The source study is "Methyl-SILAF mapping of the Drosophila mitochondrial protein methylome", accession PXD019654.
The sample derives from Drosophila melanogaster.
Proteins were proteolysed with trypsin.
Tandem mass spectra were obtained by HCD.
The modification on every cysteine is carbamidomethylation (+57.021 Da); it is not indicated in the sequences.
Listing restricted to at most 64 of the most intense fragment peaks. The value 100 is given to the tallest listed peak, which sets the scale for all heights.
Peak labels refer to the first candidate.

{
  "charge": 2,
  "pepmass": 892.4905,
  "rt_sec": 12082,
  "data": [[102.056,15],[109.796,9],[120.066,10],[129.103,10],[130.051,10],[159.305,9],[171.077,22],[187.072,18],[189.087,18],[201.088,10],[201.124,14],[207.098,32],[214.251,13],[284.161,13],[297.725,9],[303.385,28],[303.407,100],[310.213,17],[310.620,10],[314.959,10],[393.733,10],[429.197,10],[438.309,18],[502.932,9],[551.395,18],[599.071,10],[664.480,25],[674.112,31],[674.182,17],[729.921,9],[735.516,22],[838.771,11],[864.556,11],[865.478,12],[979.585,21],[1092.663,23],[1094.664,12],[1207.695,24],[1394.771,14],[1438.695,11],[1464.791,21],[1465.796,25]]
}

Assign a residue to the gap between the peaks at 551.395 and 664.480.
Between the peaks lies a gap of 113.085, matching leucine or isoleucine (L/I), for which the residue mass is 113.084.

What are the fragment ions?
[(120.066, "y1"), (207.098, "y2"), (438.309, "b4"), (551.395, "b5"), (664.480, "b6"), (735.516, "b7"), (864.556, "b8"), (979.585, "b9"), (1092.663, "b10"), (1207.695, "b11"), (1464.791, "b14"), (102.056, "y1-H2O"), (189.087, "y2-H2O"), (310.213, "PLV internal"), (429.197, "IAED internal"), (1465.796, "b14 iso1")]

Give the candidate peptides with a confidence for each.
KPLVIIAEDIDGEALST
Confidence: 99%

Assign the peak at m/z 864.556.
The ion b8 gives the peak at m/z 864.556; it corresponds to the first 8 residues (KPLVIIAE), charge 1+.

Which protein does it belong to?
Heat shock protein 60A (Hsp60A, O02649), residues 265 to 281.

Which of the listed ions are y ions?
y1 and y2.

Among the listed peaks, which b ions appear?
b4, b5, b6, b7, b8, b9, b10, b11 and b14.